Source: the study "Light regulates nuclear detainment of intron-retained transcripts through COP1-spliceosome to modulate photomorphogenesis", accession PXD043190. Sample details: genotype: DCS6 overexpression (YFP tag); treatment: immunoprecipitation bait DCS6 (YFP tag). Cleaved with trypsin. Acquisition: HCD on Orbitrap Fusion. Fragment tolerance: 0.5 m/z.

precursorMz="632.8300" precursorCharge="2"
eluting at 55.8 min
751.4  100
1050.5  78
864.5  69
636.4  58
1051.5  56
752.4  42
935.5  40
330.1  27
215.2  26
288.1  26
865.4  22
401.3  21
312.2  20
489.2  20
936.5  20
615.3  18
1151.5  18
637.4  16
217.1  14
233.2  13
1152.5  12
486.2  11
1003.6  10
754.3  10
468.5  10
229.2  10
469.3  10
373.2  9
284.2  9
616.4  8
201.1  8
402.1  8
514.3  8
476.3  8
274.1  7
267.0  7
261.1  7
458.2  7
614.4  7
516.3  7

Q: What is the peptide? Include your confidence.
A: LTDALDFSQVR
Conf.: very high

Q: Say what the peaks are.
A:
* 274.1 = y2+
* 489.2 = y4+
* 636.4 = y5+
* 751.4 = y6+
* 864.5 = y7+
* 935.5 = y8+
* 468.5 = y8++
* 1050.5 = y9+
* 1151.5 = y10+
* 215.2 = b2+
* 330.1 = b3+
* 401.3 = b4+
* 514.3 = b5+
* 312.2 = b3-H2O+
* 373.2 = a4+
* 637.4 = y5+ isotope
* 752.4 = y6+ isotope
* 865.4 = y7+ isotope
* 936.5 = y8+ isotope
* 1051.5 = y9+ isotope
* 1152.5 = y10+ isotope

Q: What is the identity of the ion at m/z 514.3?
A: The ion observed at m/z 514.3 is b5+. It represents the first 5 residues (LTDAL), charge 1+.

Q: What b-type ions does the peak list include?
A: b2, b3, b4 and b5.

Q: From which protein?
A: GATA-type transcription activator N-terminal domain-containing protein (At3g56290, A0A384KZA2), residues 61 to 71.

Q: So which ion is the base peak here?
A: The ion at m/z 751.4 is y6+, corresponding to the last 6 residues (DFSQVR), charge 1+.